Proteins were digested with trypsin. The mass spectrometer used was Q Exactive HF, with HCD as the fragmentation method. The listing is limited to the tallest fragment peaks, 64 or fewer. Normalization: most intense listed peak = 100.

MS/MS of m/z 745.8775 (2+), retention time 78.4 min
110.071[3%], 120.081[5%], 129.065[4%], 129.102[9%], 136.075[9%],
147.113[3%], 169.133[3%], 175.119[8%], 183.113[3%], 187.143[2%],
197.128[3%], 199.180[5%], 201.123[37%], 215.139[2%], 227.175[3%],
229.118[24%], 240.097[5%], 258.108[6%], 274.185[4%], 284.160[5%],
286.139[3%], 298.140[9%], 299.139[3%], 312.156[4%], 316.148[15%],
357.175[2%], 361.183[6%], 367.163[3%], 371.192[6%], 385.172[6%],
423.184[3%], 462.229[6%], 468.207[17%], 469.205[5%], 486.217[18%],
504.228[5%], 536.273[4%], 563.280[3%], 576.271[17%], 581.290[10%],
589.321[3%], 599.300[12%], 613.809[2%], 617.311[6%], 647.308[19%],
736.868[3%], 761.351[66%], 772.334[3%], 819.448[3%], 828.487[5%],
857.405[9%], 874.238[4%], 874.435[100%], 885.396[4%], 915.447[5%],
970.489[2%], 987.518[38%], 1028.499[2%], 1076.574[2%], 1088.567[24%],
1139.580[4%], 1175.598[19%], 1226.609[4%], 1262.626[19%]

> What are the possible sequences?
DLSSTILNANTGER (99%)

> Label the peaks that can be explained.
y1 175.12
y3 361.18
y4 462.23
y5 576.27
y6 647.31
y7 761.35
y8 874.44
y9 987.52
y10 1088.57
y11 1175.60
y12 1262.63
b2 229.12
b3 316.15
b5 504.23
b6 617.31
y8-NH3 857.41
y9-NH3 970.49
y10-NH3++ 536.27
b3-H2O 298.14
b4-H2O 385.17
b5-H2O 486.22
b6-H2O 599.30
a2 201.12
a6 589.32
p-H2O++ 736.87
internal-TI-CO 187.14
internal-TI-H2O 197.13
internal-IL-CO 199.18
internal-TI 215.14
internal-IL 227.18

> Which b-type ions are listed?
b2, b3, b5 and b6.

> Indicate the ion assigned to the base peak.
m/z 874.435 corresponds to y8, i.e. the last 8 residues (LNANTGER), charge 1+.